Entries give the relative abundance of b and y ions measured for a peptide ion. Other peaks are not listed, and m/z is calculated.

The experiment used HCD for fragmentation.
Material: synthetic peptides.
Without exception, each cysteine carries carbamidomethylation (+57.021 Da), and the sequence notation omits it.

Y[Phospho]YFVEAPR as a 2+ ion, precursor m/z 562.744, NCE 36
175.119 160 y1
272.172 250 y2
343.209 490 y3
407.100 699 b2
472.251 430 y4
554.169 190 b3
571.320 390 y5
653.237 10 b4
718.388 999 y6
881.452 70 y7

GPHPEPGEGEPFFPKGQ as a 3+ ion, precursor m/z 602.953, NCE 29
147.076 20 y1
204.098 20 y2
288.661 10 y5^2
292.140 70 b3
332.193 40 y3
336.659 10 b7^2
401.180 50 b8^2
410.721 999 y7^2
429.246 599 y4
429.691 90 b9^2
494.212 140 b10^2
518.236 150 b5
542.738 30 b11^2
576.314 480 y5
615.289 10 b6
616.273 30 b12^2
672.310 50 b7
689.807 10 b13^2
723.382 210 y6
801.353 200 b8
820.435 549 y7
858.374 310 b9
987.417 729 b10
1006.499 10 y9
1231.538 30 b12

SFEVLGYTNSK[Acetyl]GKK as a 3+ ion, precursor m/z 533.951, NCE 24
147.113 10 y1
235.108 140 b2
364.150 60 b3
463.219 30 b4
484.264 20 y8^2
512.775 170 y9^2
569.317 270 y10^2
618.851 280 y11^2
683.372 999 y12^2
703.410 10 y6
756.906 40 y13^2
804.457 20 y7
1024.542 30 y9
1137.626 10 y10